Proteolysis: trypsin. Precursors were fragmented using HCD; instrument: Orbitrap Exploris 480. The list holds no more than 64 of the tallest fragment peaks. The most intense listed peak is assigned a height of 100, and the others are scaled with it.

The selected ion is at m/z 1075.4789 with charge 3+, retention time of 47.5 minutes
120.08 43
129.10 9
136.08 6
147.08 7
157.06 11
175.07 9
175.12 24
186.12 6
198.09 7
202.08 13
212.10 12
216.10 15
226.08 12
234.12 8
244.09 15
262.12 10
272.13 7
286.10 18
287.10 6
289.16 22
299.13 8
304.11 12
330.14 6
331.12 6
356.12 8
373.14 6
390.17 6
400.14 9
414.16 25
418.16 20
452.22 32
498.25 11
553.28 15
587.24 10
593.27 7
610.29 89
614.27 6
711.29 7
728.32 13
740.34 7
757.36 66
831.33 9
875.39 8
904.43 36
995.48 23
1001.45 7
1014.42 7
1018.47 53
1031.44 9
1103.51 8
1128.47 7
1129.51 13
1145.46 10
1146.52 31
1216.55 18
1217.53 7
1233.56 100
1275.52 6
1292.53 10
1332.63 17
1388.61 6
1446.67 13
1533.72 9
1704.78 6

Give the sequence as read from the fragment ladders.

The precursor is at m/z 1075.4789, its charge is 3+, and its neutral mass is 3223.415 Da.

Here is the y series, read from the C-terminus and starting from water plus a proton (19.018):
y1 175.12: +156.10 = R
y2 289.16: +114.04 = N
y3 452.22: +163.06 = Y
y4 553.28: +101.06 = T
y5 610.29: +57.01 = G
y6 757.36: +147.07 = F
y7 904.43: +147.07 = F
y8 1018.47: +114.04 = N
y9 1146.52: +128.05 = Q
y10 1233.56: +87.04 = S
y11 1332.63: +99.07 = V
y12 1446.67: +114.04 = N
y13 1533.72: +87.05 = S
y15 1704.78: +171.06 = a gap (could be G + N, in either order)
Final y -> MH+: 1519.64 = an unresolved gap

Take a proton (1.007) as the start and read the b series from the N-terminus:
b2 175.07: +174.06 = a gap (could be A + C, or S + S, in either order)
b3 304.11: +129.04 = E
b4 418.16: +114.05 = N
b ion 1145.46: +727.30 = an unresolved gap
b ion 1292.53: +147.07 = F

From b 1292.53, y 1704.78 and the neutral mass: 228.12 = a gap (could be D + L/I, or E + V, in either order)

From these steps alone: <174.06>EN<727.30>F<228.12><171.06>SNVSQNFFGTYNR.

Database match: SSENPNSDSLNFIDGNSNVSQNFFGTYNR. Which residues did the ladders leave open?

Gap 174.06 -> SS (174.064)
Gap 727.30 -> PNSDSLN (727.314)
Gap 228.12 -> ID (228.111)
Gap 171.06 -> GN (171.064)
Peptide mass: 3223.408 Da (calculated).

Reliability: fairly confident, 90%
Annotated peaks: 120.08 is imm(F); 136.08 is imm(Y); 147.08 is a2; 157.06 is b2-H2O; 175.07 is b2; 175.12 is y1; 198.09 is SQ-H2O internal; 202.08 is NS internal; 212.10 is NP internal; 216.10 is SQ internal; 226.08 is EN-H2O internal; 234.12 is NF-CO internal; 244.09 is EN internal; 262.12 is NF internal; 272.13 is y2-NH3; 286.10 is b3-H2O; 287.10 is DGN internal; 289.16 is y2; 299.13 is PNS internal; 304.11 is b3; 330.14 is SQN internal; 331.12 is SEN internal; 400.14 is b4-H2O; 414.16 is PNSD internal; 418.16 is b4; 452.22 is y3; 553.28 is y4; 593.27 is y5-NH3; 610.29 is y5; 740.34 is y6-NH3; 757.36 is y6; 904.43 is y7; 1001.45 is y8-NH3; 1018.47 is y8; 1129.51 is y9-NH3; 1145.46 is b11; 1146.52 is y9; 1216.55 is y10-NH3; 1233.56 is y10; 1292.53 is b12; 1332.63 is y11; 1446.67 is y12; 1533.72 is y13; 1704.78 is y15